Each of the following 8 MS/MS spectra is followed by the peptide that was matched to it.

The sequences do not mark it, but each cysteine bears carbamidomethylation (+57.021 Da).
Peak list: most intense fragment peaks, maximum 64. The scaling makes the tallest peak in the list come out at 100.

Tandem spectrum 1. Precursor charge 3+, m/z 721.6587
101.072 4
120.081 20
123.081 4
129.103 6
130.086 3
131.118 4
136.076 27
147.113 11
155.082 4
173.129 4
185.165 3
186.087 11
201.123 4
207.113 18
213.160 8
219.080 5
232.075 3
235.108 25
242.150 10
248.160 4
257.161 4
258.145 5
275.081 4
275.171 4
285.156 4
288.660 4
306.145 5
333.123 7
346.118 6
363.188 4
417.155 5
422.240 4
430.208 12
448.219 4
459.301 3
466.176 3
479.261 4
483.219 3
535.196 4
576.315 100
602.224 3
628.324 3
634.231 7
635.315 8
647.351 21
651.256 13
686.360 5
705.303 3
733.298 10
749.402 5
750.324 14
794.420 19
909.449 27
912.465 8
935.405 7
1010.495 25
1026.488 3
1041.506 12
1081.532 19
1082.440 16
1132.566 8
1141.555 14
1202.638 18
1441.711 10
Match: YAACNAVGQM[Oxidation]ATDFAPGFQK
Confidence in the match: very strong, 99%
Other contenders: -
Cleavages seen: 16 of 19 | From protein: Importin-5 (IPO5, O00410) | Precursor neutral mass: 2161.954 Da
Annotation:
101.072 4 imm Q
120.081 20 imm F
123.081 4 n/a
129.103 6 y1-H2O
130.086 3 y1-NH3
131.118 4 n/a
136.076 27 imm Y
147.113 11 y1
155.082 4 int. PG
173.129 4 n/a
185.165 3 n/a
186.087 11 int. NA
201.123 4 n/a
207.113 18 a2
213.160 8 n/a
219.080 5 int. M[Oxidation]A
232.075 3 int. AC
235.108 25 b2
242.150 10 n/a
248.160 4 n/a
257.161 4 y2-H2O
258.145 5 y2-NH3
275.081 4 int. CN
275.171 4 y2
285.156 4 int. NAV
288.660 4 y5^2
306.145 5 b3
333.123 7 int. GQM[Oxidation]
346.118 6 int. ACN
363.188 4 n/a
417.155 5 int. AACN
422.240 4 y3
430.208 12 int. PGFQ
448.219 4 n/a
459.301 3 n/a
466.176 3 b4
479.261 4 y4
483.219 3 n/a
535.196 4 n/a
576.315 100 y5
602.224 3 n/a
628.324 3 n/a
634.231 7 b6-NH3
635.315 8 n/a
647.351 21 y6
651.256 13 b6
686.360 5 n/a
705.303 3 n/a
733.298 10 b7-NH3
749.402 5 n/a
750.324 14 b7
794.420 19 y7
909.449 27 y8
912.465 8 n/a
935.405 7 b9
1010.495 25 y9
1026.488 3 n/a
1041.506 12 n/a
1081.532 19 y10
1082.440 16 b10
1132.566 8 n/a
1141.555 14 n/a
1202.638 18 n/a
1441.711 10 n/a

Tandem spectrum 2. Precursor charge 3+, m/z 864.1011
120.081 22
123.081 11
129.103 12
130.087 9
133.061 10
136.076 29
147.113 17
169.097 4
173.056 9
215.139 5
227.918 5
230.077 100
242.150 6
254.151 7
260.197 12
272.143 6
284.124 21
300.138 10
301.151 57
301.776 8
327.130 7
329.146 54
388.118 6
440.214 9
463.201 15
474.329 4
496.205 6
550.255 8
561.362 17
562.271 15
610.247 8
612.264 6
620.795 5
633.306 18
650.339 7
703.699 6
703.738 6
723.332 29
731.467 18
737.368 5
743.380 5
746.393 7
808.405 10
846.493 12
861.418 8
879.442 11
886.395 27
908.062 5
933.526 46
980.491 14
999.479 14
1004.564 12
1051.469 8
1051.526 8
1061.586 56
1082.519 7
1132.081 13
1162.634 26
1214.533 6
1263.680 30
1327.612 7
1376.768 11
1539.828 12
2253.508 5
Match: DGGVPADPDNIYLTTGASDGISTILK
Confidence in the match: very strong, 99%
Other contenders: -
Cleavages seen: 17 of 25 | From protein: Alanine aminotransferase 2 (GPT2, Q8TD30) | Precursor neutral mass: 2589.281 Da
Annotation:
120.081 22 n/a
123.081 11 n/a
129.103 12 y1-H2O
130.087 9 y1-NH3
133.061 10 n/a
136.076 29 imm Y
147.113 17 y1
169.097 4 int. PA
173.056 9 b2
215.139 5 int. LT
227.918 5 n/a
230.077 100 b3
242.150 6 n/a
254.151 7 int. GVP
260.197 12 y2
272.143 6 n/a
284.124 21 int. PAD
300.138 10 n/a
301.151 57 a4
301.776 8 n/a
327.130 7 int. PDN
329.146 54 b4
388.118 6 n/a
440.214 9 int. PDNI
463.201 15 n/a
474.329 4 y4
496.205 6 int. PADPD
550.255 8 n/a
561.362 17 y5
562.271 15 n/a
610.247 8 int. PADPDN
612.264 6 b7
620.795 5 n/a
633.306 18 n/a
650.339 7 n/a
703.699 6 n/a
703.738 6 n/a
723.332 29 n/a
731.467 18 y7
737.368 5 n/a
743.380 5 n/a
746.393 7 n/a
808.405 10 n/a
846.493 12 y8
861.418 8 n/a
879.442 11 n/a
886.395 27 n/a
908.062 5 n/a
933.526 46 y9
980.491 14 n/a
999.479 14 n/a
1004.564 12 y10
1051.469 8 b11
1051.526 8 n/a
1061.586 56 y11
1082.519 7 n/a
1132.081 13 n/a
1162.634 26 y12
1214.533 6 b12
1263.680 30 y13
1327.612 7 b13
1376.768 11 y14
1539.828 12 y15
2253.508 5 n/a

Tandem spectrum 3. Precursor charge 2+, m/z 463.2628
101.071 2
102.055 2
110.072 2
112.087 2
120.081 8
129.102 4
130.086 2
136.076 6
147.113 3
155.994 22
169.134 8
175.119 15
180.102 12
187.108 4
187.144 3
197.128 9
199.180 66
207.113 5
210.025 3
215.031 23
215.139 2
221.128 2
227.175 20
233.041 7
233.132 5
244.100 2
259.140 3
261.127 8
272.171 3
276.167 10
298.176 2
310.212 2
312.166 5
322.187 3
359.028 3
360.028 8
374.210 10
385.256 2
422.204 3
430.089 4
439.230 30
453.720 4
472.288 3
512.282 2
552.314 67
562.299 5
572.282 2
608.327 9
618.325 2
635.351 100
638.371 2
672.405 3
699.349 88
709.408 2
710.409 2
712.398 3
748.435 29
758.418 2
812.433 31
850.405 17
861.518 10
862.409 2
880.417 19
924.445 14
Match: LLM[Oxidation]LYTR
Confidence in the match: very strong, 99%
Other contenders: -
Cleavages seen: 6 of 6 | From protein: Nuclear pore complex protein Nup93 (NUP93, Q8N1F7) | Precursor neutral mass: 924.511 Da
Annotation:
101.071 2 n/a
102.055 2 n/a
110.072 2 n/a
112.087 2 imm R-NH3
120.081 8 n/a
129.102 4 n/a
130.086 2 n/a
136.076 6 imm Y
147.113 3 n/a
155.994 22 n/a
169.134 8 n/a
175.119 15 y1
180.102 12 n/a
187.108 4 n/a
187.144 3 n/a
197.128 9 n/a
199.180 66 a2
207.113 5 n/a
210.025 3 n/a
215.031 23 n/a
215.139 2 n/a
221.128 2 n/a
227.175 20 b2
233.041 7 n/a
233.132 5 int. LM[Oxidation]-CO
244.100 2 n/a
259.140 3 y2-NH3
261.127 8 int. LM[Oxidation]
272.171 3 n/a
276.167 10 y2
298.176 2 n/a
310.212 2 b3-CH4SO
312.166 5 n/a
322.187 3 n/a
359.028 3 n/a
360.028 8 n/a
374.210 10 b3
385.256 2 n/a
422.204 3 y3-NH3
430.089 4 n/a
439.230 30 y3
453.720 4 n/a
472.288 3 n/a
512.282 2 n/a
552.314 67 y4
562.299 5 n/a
572.282 2 n/a
608.327 9 n/a
618.325 2 n/a
635.351 100 y5-CH4SO
638.371 2 n/a
672.405 3 n/a
699.349 88 y5
709.408 2 n/a
710.409 2 n/a
712.398 3 n/a
748.435 29 y6-CH4SO
758.418 2 n/a
812.433 31 y6
850.405 17 n/a
861.518 10 n/a
862.409 2 n/a
880.417 19 n/a
924.445 14 n/a

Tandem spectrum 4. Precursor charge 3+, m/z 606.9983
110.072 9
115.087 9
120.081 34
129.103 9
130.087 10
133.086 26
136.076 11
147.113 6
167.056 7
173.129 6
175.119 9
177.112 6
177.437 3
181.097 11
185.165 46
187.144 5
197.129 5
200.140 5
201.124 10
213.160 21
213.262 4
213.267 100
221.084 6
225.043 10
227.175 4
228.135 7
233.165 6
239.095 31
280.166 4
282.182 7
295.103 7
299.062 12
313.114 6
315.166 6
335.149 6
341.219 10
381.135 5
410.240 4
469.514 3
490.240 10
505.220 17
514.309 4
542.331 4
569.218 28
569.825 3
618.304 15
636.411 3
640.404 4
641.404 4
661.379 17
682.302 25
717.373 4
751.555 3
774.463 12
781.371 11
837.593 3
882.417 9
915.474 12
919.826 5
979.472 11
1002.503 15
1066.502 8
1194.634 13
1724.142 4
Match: LVSLNLLSPTVLSM[Oxidation]CR
Confidence in the match: very strong, 99%
Other contenders: -
Cleavages seen: 10 of 15 | From protein: Alpha-ketoglutarate-dependent dioxygenase alkB homolog 4 (ALKBH4, Q9NXW9) | Precursor neutral mass: 1817.973 Da
Annotation:
110.072 9 n/a
115.087 9 n/a
120.081 34 n/a
129.103 9 n/a
130.087 10 n/a
133.086 26 n/a
136.076 11 n/a
147.113 6 n/a
167.056 7 n/a
173.129 6 n/a
175.119 9 y1
177.112 6 n/a
177.437 3 n/a
181.097 11 n/a
185.165 46 a2
187.144 5 n/a
197.129 5 n/a
200.140 5 n/a
201.124 10 n/a
213.160 21 b2
213.262 4 n/a
213.267 100 n/a
221.084 6 n/a
225.043 10 n/a
227.175 4 n/a
228.135 7 n/a
233.165 6 n/a
239.095 31 n/a
280.166 4 n/a
282.182 7 b3-H2O
295.103 7 n/a
299.062 12 n/a
313.114 6 n/a
315.166 6 int. SLN
335.149 6 y2
341.219 10 int. LNL
381.135 5 n/a
410.240 4 n/a
469.514 3 n/a
490.240 10 y8^2
505.220 17 y4-CH4SO
514.309 4 n/a
542.331 4 n/a
569.218 28 y4
569.825 3 n/a
618.304 15 y5-CH4SO
636.411 3 n/a
640.404 4 b6
641.404 4 n/a
661.379 17 n/a
682.302 25 y5
717.373 4 y6-CH4SO
751.555 3 n/a
774.463 12 n/a
781.371 11 y6
837.593 3 n/a
882.417 9 y7
915.474 12 y8-CH4SO
919.826 5 n/a
979.472 11 y8
1002.503 15 y9-CH4SO
1066.502 8 y9
1194.634 13 n/a
1724.142 4 n/a

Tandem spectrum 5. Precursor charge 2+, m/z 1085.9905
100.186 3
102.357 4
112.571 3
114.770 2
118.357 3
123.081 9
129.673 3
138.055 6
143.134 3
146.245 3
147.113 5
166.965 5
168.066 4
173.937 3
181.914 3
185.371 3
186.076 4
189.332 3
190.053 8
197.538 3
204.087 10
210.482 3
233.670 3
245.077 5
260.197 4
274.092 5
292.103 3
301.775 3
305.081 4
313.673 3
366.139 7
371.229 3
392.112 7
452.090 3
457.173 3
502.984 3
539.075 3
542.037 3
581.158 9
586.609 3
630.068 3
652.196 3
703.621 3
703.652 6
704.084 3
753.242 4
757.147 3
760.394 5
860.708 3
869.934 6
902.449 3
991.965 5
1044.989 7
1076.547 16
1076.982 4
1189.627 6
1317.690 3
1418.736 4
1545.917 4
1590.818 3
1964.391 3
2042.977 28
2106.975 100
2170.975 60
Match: [Acetyl]-M[Oxidation]DEM[Oxidation]ATTQISKDELDELK
Confidence in the match: very strong, 99%
Other contenders: -
Cleavages seen: 10 of 17 | From protein: Plastin-3 (PLS3, P13797) | Precursor neutral mass: 2169.966 Da
Annotation:
100.186 3 n/a
102.357 4 n/a
112.571 3 n/a
114.770 2 n/a
118.357 3 n/a
123.081 9 n/a
129.673 3 n/a
138.055 6 n/a
143.134 3 n/a
146.245 3 n/a
147.113 5 y1
166.965 5 n/a
168.066 4 n/a
173.937 3 n/a
181.914 3 n/a
185.371 3 n/a
186.076 4 n/a
189.332 3 n/a
190.053 8 b1
197.538 3 n/a
204.087 10 n/a
210.482 3 n/a
233.670 3 n/a
245.077 5 n/a
260.197 4 y2
274.092 5 n/a
292.103 3 n/a
301.775 3 n/a
305.081 4 b2
313.673 3 n/a
366.139 7 n/a
371.229 3 y3-H2O
392.112 7 n/a
452.090 3 n/a
457.173 3 n/a
502.984 3 n/a
539.075 3 n/a
542.037 3 n/a
581.158 9 b4
586.609 3 n/a
630.068 3 n/a
652.196 3 b5
703.621 3 n/a
703.652 6 n/a
704.084 3 n/a
753.242 4 b6
757.147 3 n/a
760.394 5 y13^2
860.708 3 n/a
869.934 6 n/a
902.449 3 n/a
991.965 5 n/a
1044.989 7 n/a
1076.547 16 y9
1076.982 4 parent-H2O^2
1189.627 6 y10
1317.690 3 y11
1418.736 4 y12
1545.917 4 n/a
1590.818 3 y14
1964.391 3 n/a
2042.977 28 n/a
2106.975 100 n/a
2170.975 60 parent

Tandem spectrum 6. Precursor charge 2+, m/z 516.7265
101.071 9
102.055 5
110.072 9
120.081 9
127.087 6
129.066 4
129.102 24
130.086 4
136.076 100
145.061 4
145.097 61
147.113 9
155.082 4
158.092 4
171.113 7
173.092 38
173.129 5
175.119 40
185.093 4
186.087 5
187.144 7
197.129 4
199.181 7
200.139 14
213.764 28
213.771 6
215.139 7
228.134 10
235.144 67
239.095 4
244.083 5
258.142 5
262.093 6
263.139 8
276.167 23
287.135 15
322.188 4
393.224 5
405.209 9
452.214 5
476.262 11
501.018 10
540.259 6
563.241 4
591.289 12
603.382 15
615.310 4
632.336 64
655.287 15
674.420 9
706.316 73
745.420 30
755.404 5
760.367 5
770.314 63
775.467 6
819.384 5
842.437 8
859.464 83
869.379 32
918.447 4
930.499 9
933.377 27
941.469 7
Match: VYDDM[Oxidation]AFR
Confidence in the match: very strong, 99%
Other contenders: -
Cleavages seen: 7 of 7 | From protein: Putative lipid scramblase CLPTM1 (CLPTM1, O96005) | Precursor neutral mass: 1031.438 Da
Annotation:
101.071 9 n/a
102.055 5 n/a
110.072 9 n/a
120.081 9 imm F
127.087 6 n/a
129.066 4 n/a
129.102 24 n/a
130.086 4 n/a
136.076 100 imm Y
145.061 4 n/a
145.097 61 n/a
147.113 9 n/a
155.082 4 n/a
158.092 4 y1-NH3
171.113 7 n/a
173.092 38 n/a
173.129 5 n/a
175.119 40 y1
185.093 4 n/a
186.087 5 n/a
187.144 7 n/a
197.129 4 n/a
199.181 7 n/a
200.139 14 n/a
213.764 28 n/a
213.771 6 n/a
215.139 7 n/a
228.134 10 n/a
235.144 67 a2
239.095 4 n/a
244.083 5 n/a
258.142 5 n/a
262.093 6 n/a
263.139 8 b2
276.167 23 n/a
287.135 15 n/a
322.188 4 y2
393.224 5 y3
405.209 9 n/a
452.214 5 n/a
476.262 11 y4-CH4SO
501.018 10 n/a
540.259 6 y4
563.241 4 n/a
591.289 12 y5-CH4SO
603.382 15 n/a
615.310 4 n/a
632.336 64 n/a
655.287 15 y5
674.420 9 n/a
706.316 73 y6-CH4SO
745.420 30 n/a
755.404 5 n/a
760.367 5 n/a
770.314 63 y6
775.467 6 n/a
819.384 5 n/a
842.437 8 n/a
859.464 83 n/a
869.379 32 y7-CH4SO
918.447 4 n/a
930.499 9 n/a
933.377 27 y7
941.469 7 n/a

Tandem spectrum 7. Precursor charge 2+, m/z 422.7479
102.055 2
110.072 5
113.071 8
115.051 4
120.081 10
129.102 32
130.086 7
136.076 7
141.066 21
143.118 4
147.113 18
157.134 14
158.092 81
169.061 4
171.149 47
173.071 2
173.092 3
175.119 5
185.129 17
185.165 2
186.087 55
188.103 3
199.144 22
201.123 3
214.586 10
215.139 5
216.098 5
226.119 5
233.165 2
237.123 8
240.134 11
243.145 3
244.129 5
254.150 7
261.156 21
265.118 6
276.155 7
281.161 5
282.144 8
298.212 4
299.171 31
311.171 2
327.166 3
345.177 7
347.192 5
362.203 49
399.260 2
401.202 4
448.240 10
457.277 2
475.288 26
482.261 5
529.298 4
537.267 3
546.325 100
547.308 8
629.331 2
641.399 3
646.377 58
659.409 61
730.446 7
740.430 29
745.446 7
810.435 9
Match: NAIAITNK
Confidence in the match: very strong, 99%
Other contenders: -
Cleavages seen: 7 of 7 | Precursor neutral mass: 843.481 Da
Annotation:
102.055 2 n/a
110.072 5 n/a
113.071 8 n/a
115.051 4 n/a
120.081 10 n/a
129.102 32 y1-H2O
130.086 7 y1-NH3
136.076 7 n/a
141.066 21 n/a
143.118 4 n/a
147.113 18 y1
157.134 14 int. AI-CO
158.092 81 a2
169.061 4 b2-NH3
171.149 47 n/a
173.071 2 n/a
173.092 3 n/a
175.119 5 n/a
185.129 17 int. AI
185.165 2 n/a
186.087 55 b2
188.103 3 int. TN-CO
199.144 22 n/a
201.123 3 n/a
214.586 10 n/a
215.139 5 int. IT
216.098 5 int. TN
226.119 5 n/a
233.165 2 n/a
237.123 8 n/a
240.134 11 n/a
243.145 3 y2-H2O
244.129 5 y2-NH3
254.150 7 n/a
261.156 21 y2
265.118 6 n/a
276.155 7 n/a
281.161 5 b3-H2O
282.144 8 b3-NH3
298.212 4 int. IAI
299.171 31 b3
311.171 2 n/a
327.166 3 n/a
345.177 7 y3-NH3
347.192 5 n/a
362.203 49 y3
399.260 2 int. IAIT
401.202 4 n/a
448.240 10 n/a
457.277 2 y4-H2O
475.288 26 y4
482.261 5 n/a
529.298 4 y5-NH3
537.267 3 n/a
546.325 100 y5
547.308 8 n/a
629.331 2 n/a
641.399 3 y6-H2O
646.377 58 n/a
659.409 61 y6
730.446 7 y7
740.430 29 n/a
745.446 7 n/a
810.435 9 n/a

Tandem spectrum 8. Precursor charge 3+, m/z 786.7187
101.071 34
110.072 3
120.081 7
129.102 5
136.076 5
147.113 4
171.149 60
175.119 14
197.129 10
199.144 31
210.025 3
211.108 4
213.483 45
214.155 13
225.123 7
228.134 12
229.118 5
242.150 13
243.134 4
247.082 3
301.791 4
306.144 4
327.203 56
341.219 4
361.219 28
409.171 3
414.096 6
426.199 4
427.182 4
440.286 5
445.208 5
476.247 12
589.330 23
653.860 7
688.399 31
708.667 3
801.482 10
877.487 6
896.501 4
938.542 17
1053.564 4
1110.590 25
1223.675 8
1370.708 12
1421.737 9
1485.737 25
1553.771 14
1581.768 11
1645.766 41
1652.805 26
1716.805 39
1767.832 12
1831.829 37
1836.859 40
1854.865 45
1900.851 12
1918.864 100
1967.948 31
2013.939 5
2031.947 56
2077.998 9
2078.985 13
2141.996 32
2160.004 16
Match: VVQLSDACDM[Oxidation]LGDHIVLDSVR
Confidence in the match: very strong, 99%
Other contenders: -
Cleavages seen: 18 of 20 | From protein: Schlafen family member 11 (SLFN11, Q7Z7L1) | Precursor neutral mass: 2357.134 Da
Annotation:
101.071 34 imm Q
110.072 3 imm H
120.081 7 n/a
129.102 5 n/a
136.076 5 n/a
147.113 4 n/a
171.149 60 a2
175.119 14 y1
197.129 10 n/a
199.144 31 b2
210.025 3 n/a
211.108 4 n/a
213.483 45 n/a
214.155 13 int. QL-CO
225.123 7 n/a
228.134 12 int. VQ
229.118 5 int. LD
242.150 13 int. QL
243.134 4 n/a
247.082 3 n/a
301.791 4 n/a
306.144 4 n/a
327.203 56 b3
341.219 4 int. VQL
361.219 28 y3
409.171 3 n/a
414.096 6 n/a
426.199 4 n/a
427.182 4 n/a
440.286 5 b4
445.208 5 n/a
476.247 12 y4
589.330 23 y5
653.860 7 n/a
688.399 31 y6
708.667 3 n/a
801.482 10 y7
877.487 6 n/a
896.501 4 n/a
938.542 17 y8
1053.564 4 y9
1110.590 25 y10
1223.675 8 y11
1370.708 12 y12
1421.737 9 y13-CH4SO
1485.737 25 y13
1553.771 14 n/a
1581.768 11 y14-CH4SO
1645.766 41 y14
1652.805 26 y15-CH4SO
1716.805 39 y15
1767.832 12 y16-CH4SO
1831.829 37 y16
1836.859 40 n/a
1854.865 45 y17-CH4SO
1900.851 12 y17-H2O
1918.864 100 y17
1967.948 31 y18-CH4SO
2013.939 5 y18-H2O
2031.947 56 y18
2077.998 9 n/a
2078.985 13 n/a
2141.996 32 y19-H2O
2160.004 16 y19

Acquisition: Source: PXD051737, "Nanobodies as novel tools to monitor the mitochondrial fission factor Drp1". The sample comes from Homo sapiens. Proteins were subjected to digestion with trypsin. The spectra were recorded on Q Exactive HF. Note that fragments of known charge are reported as if singly charged.